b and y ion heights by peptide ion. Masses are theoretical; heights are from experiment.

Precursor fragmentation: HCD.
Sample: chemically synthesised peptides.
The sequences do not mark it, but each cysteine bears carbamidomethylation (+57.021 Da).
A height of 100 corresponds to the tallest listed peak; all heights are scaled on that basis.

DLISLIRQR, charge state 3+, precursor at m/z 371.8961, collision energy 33
443.285 : 100 y7 2+
386.743 : 63 y6 2+
175.119 : 16 y1
229.118 : 7 b2
343.227 : 7 y5 2+
303.178 : 4 y2
499.827 : 3 y8 2+
572.363 : 3 y4
772.479 : 3 y6
230.143 : 2 y3 2+

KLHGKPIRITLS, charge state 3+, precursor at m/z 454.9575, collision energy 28
629.411 : 100 b11 2+
561.343 : 62 y10 2+
572.869 : 62 b10 2+
106.050 : 56 y1
799.504 : 52 y7
564.362 : 50 b5
400.255 : 46 y7 2+
282.684 : 42 b5 2+
436.267 : 42 b4
617.885 : 40 y11 2+
379.245 : 12 b3
219.134 : 10 y2
110.071 : 8 H immonium
702.451 : 8 y6
242.186 : 6 b2
492.814 : 6 y9 2+
589.367 : 6 y5
331.211 : 4 b6 2+
387.753 : 4 b7 2+
465.803 : 4 b8 2+
984.620 : 4 y9
522.345 : 2 b9 2+

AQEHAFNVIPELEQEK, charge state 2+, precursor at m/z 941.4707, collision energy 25
872.436 : 100 y7
1010.505 : 75 b9
897.421 : 31 b8
537.242 : 25 b5
985.520 : 25 y8
684.310 : 19 b6
777.402 : 19 y13 2+
466.204 : 12 b4
798.353 : 12 b7
1198.631 : 12 y10
1345.700 : 12 y11
404.214 : 6 y3
646.341 : 6 y5
841.923 : 6 y14 2+
1416.737 : 6 y12

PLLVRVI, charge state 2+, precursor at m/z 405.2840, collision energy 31
599.424 : 100 y5
712.508 : 67 y6
486.340 : 29 y4
211.144 : 17 b2
387.271 : 5 y3
290.202 : 3 b5 2+
324.228 : 2 b3
231.170 : 1 y2

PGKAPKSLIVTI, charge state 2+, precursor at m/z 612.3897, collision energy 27
546.842 : 100 b11 2+
496.319 : 93 b10 2+
233.150 : 70 y2
991.630 : 66 b10
892.561 : 35 b9
446.784 : 27 b9 2+
354.214 : 22 b4
870.566 : 17 y8
283.176 : 15 b3
332.218 : 9 y3
779.477 : 9 b8
941.603 : 9 y9
132.102 : 8 y1
1092.678 : 7 b11
535.353 : 4 y10 2+
390.242 : 3 b8 2+
579.361 : 3 b6
1126.719 : 3 y11
155.081 : 2 b2
563.863 : 2 y11 2+
666.393 : 2 b7
445.302 : 1 y4